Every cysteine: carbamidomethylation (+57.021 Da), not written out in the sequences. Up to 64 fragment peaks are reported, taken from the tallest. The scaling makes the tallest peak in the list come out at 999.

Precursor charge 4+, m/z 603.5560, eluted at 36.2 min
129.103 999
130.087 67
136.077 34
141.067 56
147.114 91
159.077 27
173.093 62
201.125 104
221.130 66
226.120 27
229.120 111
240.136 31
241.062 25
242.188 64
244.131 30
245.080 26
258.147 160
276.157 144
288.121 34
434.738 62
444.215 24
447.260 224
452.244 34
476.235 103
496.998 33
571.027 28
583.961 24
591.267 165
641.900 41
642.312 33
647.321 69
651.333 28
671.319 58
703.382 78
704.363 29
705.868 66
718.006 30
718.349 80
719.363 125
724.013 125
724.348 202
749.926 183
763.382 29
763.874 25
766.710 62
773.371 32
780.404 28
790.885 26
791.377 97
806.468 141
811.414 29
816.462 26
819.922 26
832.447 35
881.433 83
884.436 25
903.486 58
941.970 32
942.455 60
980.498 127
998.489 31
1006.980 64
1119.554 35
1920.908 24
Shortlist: {"LKGTEDELDKYSEALKDAQ(+0.98)EK": "firm, 99%"}
Mass error: +8.2 ppm
Bonds covered: 15 of 20
Fragment ions: 147.114: y1; 276.157: y2; 476.235: y4; 591.267: y5; 719.363: y6; 832.447: y7; 903.486: y8; 452.244: y8++; 1119.554: y10; 705.868: y12++; 763.382: y13++; 819.922: y14++; 884.436: y15++; 671.319: y17+++; 724.013: y19+++; 766.710: y20+++; 242.188: b2; 773.371: b7; 129.103: y1-H2O; 130.087: y1-NH3; 258.147: y2-H2O; 811.414: y14-NH3++; 288.121: GTE internal; 444.215: KDAQ(+0.98) internal; 136.077: imm(Y); 724.348: y19+++ M+1

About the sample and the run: Species of origin: Homo sapiens. The enzyme used for digestion was trypsin. The fragmentation method was HCD.